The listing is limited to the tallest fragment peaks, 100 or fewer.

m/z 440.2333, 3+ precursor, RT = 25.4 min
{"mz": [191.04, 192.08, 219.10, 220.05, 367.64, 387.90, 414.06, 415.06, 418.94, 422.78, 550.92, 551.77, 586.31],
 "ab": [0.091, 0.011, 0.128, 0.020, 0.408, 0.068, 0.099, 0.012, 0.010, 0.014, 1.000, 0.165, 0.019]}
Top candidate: FAPIVTMTHSSK - 0.60
Peak assignments:
- 191.04: a2
- 219.10: b2
- 367.64: y10+++
- 550.92: y10++

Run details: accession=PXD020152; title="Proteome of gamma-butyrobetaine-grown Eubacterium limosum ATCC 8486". Species of origin: Eubacterium limosum. Recorded for this sample: strain: ATCC 8486; genome: CP019962.1; material: cells; treatment: gamma-butyrobetaine as growth substrate; dose: 50 mM; medium: defined anaerobic low salt medium. The peptides result from digestion with trypsin. MS used: Orbitrap Fusion. MS2 resolution: low (0.5 m/z tolerance).